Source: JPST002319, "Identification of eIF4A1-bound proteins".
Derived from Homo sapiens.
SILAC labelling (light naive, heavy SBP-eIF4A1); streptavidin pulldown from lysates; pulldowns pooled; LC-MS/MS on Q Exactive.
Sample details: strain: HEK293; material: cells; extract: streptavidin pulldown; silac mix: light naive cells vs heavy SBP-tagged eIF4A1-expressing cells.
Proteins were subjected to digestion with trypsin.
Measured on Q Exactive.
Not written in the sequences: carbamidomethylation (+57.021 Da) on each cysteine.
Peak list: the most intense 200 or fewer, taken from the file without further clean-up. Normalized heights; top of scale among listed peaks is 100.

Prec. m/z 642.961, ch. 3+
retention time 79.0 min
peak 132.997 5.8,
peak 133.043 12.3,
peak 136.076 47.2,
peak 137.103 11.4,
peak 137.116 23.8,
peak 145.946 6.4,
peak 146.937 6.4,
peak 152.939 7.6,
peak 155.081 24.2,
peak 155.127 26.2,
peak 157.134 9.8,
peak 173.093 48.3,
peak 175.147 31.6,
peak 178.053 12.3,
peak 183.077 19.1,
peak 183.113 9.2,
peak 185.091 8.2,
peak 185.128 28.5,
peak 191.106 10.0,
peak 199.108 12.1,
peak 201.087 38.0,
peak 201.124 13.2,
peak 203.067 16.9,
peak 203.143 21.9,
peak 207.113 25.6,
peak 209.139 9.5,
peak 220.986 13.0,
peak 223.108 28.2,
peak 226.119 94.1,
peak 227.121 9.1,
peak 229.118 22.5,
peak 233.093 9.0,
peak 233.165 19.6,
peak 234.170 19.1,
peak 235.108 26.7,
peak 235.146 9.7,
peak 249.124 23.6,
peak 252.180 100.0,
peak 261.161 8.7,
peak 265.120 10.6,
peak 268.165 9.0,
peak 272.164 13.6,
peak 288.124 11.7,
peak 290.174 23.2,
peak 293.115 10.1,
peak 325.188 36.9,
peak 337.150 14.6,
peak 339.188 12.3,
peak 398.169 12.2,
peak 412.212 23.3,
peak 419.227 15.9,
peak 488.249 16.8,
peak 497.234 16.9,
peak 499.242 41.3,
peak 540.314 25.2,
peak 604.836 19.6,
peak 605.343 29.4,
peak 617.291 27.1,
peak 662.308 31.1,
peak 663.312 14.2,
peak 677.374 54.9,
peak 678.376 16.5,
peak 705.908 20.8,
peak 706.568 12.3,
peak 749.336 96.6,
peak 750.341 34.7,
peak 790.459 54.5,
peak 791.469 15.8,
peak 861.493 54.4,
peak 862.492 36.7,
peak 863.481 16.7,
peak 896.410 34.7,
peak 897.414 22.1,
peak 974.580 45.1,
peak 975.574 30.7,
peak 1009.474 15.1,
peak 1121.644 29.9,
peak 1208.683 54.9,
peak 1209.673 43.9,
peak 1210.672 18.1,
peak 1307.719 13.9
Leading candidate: GDPQVYEELFSYSCPK[+8.0142], 99%
PTMs: a heavy SILAC label on K16
Elemental formula: C80[13C]6H123N17[15N]2O29S
Calculated monoisotopic mass: 1925.8597 Da
Matched intensity: 32%
Bonds covered: 10 of 15
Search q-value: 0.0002
Source protein: Eukaryotic translation initiation factor 3 subunit L (EIF3L, Q9Y262)
Position in protein: 404-419
Precursor neutral mass: 1925.861 Da
Order taken from the database: G1-Q4, Y6-E8
Explained peaks:
252.180 y(2)
749.336 y(6)
136.076 Y immonium
499.242 y(4)
325.188 int(PQV)
750.341 y(6)+i
896.410 y(7)
662.308 y(5)
617.291 int(PQVYE)
155.127 y(1)
137.116 y(1)-H2O
412.212 y(3)
897.414 y(7)+i
234.170 y(2)-H2O
497.234 b(5)
488.249 int(PQVY)
1009.474 y(8)
663.312 y(5)+i
133.043 C(cam) immonium
398.169 b(4)